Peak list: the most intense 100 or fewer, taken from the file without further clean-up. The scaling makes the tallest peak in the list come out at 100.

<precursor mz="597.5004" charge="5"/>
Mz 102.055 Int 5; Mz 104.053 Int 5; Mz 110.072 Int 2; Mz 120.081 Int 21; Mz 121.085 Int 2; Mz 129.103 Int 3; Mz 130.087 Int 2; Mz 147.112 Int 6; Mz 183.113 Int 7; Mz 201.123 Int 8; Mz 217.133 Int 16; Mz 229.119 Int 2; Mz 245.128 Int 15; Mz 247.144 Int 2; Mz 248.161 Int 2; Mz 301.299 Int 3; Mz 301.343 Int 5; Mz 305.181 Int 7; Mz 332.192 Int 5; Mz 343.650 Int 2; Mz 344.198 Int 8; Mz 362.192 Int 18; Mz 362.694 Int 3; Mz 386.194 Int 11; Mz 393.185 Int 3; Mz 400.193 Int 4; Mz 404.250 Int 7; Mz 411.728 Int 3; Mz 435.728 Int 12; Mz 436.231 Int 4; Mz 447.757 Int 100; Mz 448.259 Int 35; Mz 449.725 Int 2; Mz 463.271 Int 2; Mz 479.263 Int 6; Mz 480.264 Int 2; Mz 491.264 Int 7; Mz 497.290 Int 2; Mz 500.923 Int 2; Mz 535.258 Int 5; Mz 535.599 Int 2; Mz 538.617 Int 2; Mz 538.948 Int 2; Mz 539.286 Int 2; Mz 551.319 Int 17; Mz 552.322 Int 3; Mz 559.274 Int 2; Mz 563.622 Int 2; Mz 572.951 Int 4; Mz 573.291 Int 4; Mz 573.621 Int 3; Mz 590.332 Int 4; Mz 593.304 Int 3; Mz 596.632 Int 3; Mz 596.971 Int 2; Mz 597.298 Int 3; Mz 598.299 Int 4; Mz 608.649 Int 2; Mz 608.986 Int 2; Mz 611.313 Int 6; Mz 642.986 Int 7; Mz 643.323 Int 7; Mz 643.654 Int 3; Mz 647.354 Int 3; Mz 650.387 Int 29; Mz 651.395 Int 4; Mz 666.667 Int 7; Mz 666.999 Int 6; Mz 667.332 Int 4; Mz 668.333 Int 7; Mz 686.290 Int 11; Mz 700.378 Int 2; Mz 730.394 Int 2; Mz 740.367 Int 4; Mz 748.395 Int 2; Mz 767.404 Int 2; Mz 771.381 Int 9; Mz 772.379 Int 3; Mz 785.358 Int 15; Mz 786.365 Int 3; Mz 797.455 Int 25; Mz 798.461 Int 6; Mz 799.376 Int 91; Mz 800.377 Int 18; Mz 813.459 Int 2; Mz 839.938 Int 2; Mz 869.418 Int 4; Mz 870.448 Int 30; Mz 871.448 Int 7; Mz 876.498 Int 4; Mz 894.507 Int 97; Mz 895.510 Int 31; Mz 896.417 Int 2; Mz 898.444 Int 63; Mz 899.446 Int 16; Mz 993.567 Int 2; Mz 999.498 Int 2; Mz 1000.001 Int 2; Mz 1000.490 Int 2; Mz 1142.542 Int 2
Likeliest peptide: EVLADRPLFPHVLCHNCAVEFNFGQK (very likely, 90%)
Chemical formula: C135H203N37O36S2
Theoretical neutral mass: 2982.4633 Da
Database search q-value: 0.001
From protein: Heterogeneous nuclear ribonucleoprotein U (Hnrnpu, Q8VEK3)
Location: 413-438
Observed mass: 2982.466 Da
Peak labels: 102.06 = a1, 110.07 = imm(H), 120.08 = imm(F), 121.09 = imm(F) isotope, 129.10 = y1-H2O, 130.09 = y1-NH3, 147.11 = y1, 201.12 = a2, 229.12 = b2, 332.19 = y3, 447.76 = b8^2, 448.26 = b8^2 isotope, 479.26 = y4, 480.26 = y4 isotope, 593.30 = y5, 740.37 = y6, 869.42 = y7, 876.50 = b8-H2O, 894.51 = b8, 895.51 = b8 isotope, 999.50 = b18-H2O^2, 1000.00 = b18-H2O^2 isotope, 1142.54 = y10
Looks chimeric with: LPREDGMVPFVFVGTK (3+), giving 248.16 = y2, 305.18 = y3, 404.25 = y4, 551.32 = y5, 611.31 = b5, 650.39 = y6, 668.33 = b6, 797.46 = y7, 799.38 = b7, 898.44 = b8

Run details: Species: Mus musculus. Conditions of this sample: strain: C57BL/10J; extract: SDS lysate, MED FASP LysC and trypsin digest. Proteolysis was carried out with trypsin. Acquired on Q Exactive HF with HCD.